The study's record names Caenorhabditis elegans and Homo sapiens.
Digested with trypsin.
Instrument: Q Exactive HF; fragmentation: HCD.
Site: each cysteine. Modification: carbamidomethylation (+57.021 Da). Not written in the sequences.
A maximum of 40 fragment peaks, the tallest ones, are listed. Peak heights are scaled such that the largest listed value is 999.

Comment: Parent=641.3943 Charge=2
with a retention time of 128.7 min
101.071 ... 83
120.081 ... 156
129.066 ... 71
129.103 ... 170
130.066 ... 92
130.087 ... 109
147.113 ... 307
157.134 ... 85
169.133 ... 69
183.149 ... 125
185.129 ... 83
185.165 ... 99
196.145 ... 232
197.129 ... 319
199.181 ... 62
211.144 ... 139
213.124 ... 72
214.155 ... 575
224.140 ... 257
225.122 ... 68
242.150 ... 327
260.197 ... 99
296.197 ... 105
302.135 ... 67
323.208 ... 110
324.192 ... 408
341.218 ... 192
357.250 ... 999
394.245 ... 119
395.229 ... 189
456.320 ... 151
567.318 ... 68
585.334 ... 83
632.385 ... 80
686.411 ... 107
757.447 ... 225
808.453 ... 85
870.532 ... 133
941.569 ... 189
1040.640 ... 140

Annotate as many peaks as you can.
y1 +K	147.11
y2 +L	260.20
y3 +P	357.25
y4 +V	456.32
y6 +TE	686.41
y7 +A	757.45
y8 +L	870.53
y9 +A	941.57
y10 +V	1040.64
b2 +QL	242.15
b3 +V	341.22
y1-H2O	129.10
y1-NH3	130.09
b2-H2O	224.14
b2-NH3	225.12
b3-H2O	323.21
b3-NH3	324.19
b4-H2O	394.25
b4-NH3	395.23
b8-H2O	808.45
a1	101.07
a2	214.16
p-H2O^2	632.39
int(AL-CO)	157.13
int(VP-CO)	169.13
int(PL-CO)	183.15
int(AL)	185.13
int(VP)	197.13
int(PL)	211.14
int(ATE)	302.14

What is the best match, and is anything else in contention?
QLVALATEVPLK
ID confidence: confident, 99%
Alternative assignments: nothing close

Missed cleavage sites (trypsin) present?
None were missed.